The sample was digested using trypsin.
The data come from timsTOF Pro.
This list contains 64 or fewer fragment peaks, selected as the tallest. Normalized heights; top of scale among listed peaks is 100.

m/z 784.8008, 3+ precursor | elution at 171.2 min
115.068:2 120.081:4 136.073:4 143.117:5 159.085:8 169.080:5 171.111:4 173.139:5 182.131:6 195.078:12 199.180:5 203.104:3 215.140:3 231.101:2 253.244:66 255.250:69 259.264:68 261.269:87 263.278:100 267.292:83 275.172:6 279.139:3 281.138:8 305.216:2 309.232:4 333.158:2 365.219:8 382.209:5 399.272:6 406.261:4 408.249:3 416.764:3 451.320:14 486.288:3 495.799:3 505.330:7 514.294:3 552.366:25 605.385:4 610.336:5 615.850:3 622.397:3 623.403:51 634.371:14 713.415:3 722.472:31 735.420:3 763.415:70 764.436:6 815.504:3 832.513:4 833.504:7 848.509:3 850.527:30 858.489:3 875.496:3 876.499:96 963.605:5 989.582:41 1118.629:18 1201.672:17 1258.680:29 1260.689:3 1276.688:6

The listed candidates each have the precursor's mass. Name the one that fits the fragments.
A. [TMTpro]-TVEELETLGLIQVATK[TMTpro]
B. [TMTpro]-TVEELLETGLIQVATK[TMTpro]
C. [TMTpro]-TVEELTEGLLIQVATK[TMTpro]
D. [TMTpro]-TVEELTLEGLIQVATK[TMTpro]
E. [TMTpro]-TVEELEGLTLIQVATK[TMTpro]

B. Matched b and y ions by option: 12 for A, 14 for B, 12 for C, 12 for D and 12 for E.

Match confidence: very high
Peaks accounted for: 143.117 (int GL-CO), 171.111 (int GL), 305.216 (intact tag), 406.261 (b_1+), 416.764 (y_5-H2O++), 451.320 (y_1+), 505.330 (b_2+), 552.366 (y_2+), 623.403 (y_3+), 634.371 (b_3+), 722.472 (y_4+), 735.420 (a_4+), 763.415 (b_4+), 832.513 (y_5-H2O+), 833.504 (y_5-NH3+), 848.509 (a_5+), 850.527 (y_5+), 858.489 (b_5-H2O+), 876.499 (b_5+), 963.605 (y_6+), 989.582 (b_6+), 1118.629 (b_7+), 1258.680 (b_9-H2O+), 1276.688 (b_9+)